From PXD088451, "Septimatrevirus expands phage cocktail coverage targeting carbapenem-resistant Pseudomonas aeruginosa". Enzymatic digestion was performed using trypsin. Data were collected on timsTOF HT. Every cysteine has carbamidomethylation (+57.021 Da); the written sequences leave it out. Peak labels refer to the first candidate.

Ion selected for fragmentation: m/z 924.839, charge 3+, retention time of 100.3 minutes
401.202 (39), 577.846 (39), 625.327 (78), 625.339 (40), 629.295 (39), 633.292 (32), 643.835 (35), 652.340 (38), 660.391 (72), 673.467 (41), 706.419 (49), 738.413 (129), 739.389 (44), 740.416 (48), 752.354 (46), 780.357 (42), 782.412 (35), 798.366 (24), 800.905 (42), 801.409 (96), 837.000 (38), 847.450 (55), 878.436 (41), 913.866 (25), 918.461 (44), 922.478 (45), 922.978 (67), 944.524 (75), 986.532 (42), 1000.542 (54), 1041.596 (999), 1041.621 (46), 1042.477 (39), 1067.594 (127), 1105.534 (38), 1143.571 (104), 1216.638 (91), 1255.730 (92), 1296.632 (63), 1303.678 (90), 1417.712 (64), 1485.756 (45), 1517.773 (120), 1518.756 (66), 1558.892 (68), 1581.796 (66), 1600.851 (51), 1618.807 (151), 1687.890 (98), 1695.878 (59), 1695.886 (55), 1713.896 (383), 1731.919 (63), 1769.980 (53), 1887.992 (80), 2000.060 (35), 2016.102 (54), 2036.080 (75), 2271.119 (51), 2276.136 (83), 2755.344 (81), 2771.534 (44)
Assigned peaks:
y6 660.39
y10 944.52
y11 1041.60
y12²⁺ 577.85
y13 1255.73
y17 1687.89
y19 1887.99
b7 625.33
b8 738.41
b10 986.53
b12 1216.64
b13 1303.68
b15 1517.77
b16 1618.81
b17 1731.92
b11-H2O 1067.59
b17-H2O 1713.90
internal-ATID 401.20
Putative IDs:
- VQTPAGAIFTVMSDVTIPAGGVATIDIK (high)
Modified residues: none; Formula: C124H206N30O39S; Calculated monoisotopic mass: 2771.4779 Da; Explained intensity: 55%; Backbone bonds with an ion: 12 of 27; Source protein: Baseplate protein J-like barrel domain-containing protein (A0A6M4B7M4); Order taken from the database: V1-A7, D14-V15, A19-V22, A23-K28